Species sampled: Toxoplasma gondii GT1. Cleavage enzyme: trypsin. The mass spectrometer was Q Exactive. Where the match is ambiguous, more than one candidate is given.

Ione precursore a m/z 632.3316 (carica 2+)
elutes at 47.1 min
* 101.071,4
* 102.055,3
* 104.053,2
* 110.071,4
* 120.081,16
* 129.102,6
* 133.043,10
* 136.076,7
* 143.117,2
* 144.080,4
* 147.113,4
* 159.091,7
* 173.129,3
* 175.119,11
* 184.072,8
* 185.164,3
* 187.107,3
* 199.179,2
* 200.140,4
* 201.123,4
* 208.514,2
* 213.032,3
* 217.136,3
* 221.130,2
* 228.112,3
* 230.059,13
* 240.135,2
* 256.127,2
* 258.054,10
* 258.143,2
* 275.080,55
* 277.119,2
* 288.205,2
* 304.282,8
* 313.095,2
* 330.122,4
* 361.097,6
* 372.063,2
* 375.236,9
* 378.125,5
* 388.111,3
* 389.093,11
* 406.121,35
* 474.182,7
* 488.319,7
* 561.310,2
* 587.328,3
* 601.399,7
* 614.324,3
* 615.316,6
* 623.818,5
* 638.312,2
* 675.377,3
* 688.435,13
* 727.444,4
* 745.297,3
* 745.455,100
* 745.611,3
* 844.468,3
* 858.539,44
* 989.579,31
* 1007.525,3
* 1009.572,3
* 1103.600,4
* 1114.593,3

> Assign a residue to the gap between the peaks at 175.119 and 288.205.
The difference is 113.086, which corresponds to leucine or isoleucine (L/I), residue mass 113.084.

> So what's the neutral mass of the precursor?
Computed: 1262.649 Da. Method: (m/z − 1.00728) × 2.

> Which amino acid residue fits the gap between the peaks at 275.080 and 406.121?
Here the gap is 131.041, a match for methionine (M) with its residue mass of 131.040.

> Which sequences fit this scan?
C[+57.0215]NMLGSLLSIR
Posterior probability: 0.99

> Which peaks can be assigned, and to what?
y1 +R = 175.119, y2 +I = 288.205, y3 +S = 375.236, y4 +L = 488.319, y5 +L = 601.399, y6 +S = 688.435, y7 +G = 745.455, y8 +L = 858.539, y9 +M = 989.579, b2 +C[+57.0215]N = 275.080, b3 +M = 406.121, y7-H2O = 727.444, b2-NH3 = 258.054, b3-H2O = 388.111, b3-NH3 = 389.093, a1 = 133.043, a3 = 378.125, precursor-NH3++ = 623.818, int. SL-CO = 173.129, int. SL = 201.123, int. LGS-H2O = 240.135, int. LGS = 258.143, M immonium = 104.053

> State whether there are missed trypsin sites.
Missed cleavages: none.

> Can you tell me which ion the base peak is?
The peak at m/z 745.455 comes from y7, that is, the last 7 residues (GSLLSIR), charge 1+.

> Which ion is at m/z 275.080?
m/z 275.080 is labelled b2, which refers to the first 2 residues (CN), charge 1+.